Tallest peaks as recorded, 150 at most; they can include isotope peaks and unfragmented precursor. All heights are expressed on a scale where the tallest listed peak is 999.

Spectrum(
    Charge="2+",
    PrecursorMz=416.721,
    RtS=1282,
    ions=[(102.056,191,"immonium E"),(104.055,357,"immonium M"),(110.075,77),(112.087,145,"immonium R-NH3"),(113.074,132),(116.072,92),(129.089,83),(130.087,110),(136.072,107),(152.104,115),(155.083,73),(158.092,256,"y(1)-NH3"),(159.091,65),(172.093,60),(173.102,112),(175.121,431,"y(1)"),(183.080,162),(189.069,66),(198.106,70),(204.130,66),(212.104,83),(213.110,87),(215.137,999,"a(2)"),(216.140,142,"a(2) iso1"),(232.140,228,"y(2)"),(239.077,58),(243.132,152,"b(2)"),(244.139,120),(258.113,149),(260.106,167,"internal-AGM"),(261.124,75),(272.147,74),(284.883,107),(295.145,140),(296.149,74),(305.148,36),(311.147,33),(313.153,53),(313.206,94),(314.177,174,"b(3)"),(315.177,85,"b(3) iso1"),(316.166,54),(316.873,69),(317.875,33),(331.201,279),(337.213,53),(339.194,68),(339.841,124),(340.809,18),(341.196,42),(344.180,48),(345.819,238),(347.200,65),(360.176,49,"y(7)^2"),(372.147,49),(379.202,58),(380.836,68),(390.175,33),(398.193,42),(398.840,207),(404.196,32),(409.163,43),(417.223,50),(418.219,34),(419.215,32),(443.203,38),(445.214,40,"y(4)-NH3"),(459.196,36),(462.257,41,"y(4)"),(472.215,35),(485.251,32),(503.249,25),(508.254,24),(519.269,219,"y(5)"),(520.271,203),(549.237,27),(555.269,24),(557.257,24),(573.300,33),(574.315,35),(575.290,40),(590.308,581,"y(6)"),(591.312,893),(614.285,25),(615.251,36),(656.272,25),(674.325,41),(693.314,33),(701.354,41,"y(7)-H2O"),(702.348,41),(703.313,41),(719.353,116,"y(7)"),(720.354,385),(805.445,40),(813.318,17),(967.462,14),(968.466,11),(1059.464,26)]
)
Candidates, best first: {"LEAGMVGR": "very high, 99%"}
Modified residues: none | Formula: C34H61N11O11S | Calculated monoisotopic mass: 831.4273 Da | Cleavages seen: 6 of 7 | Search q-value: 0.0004 | Protein match: 3-oxoacyl-(Acyl-carrier-protein) synthase (Cgl0836, Q8NS46) | Residues: 2922-2929 | Taxon: Corynebacterium glutamicum | Precursor neutral mass: 831.427 Da

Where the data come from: The sample was sourced from Corynebacterium glutamicum ATCC 13032. The peptides result from digestion with trypsin. Instrument: TripleTOF 6600.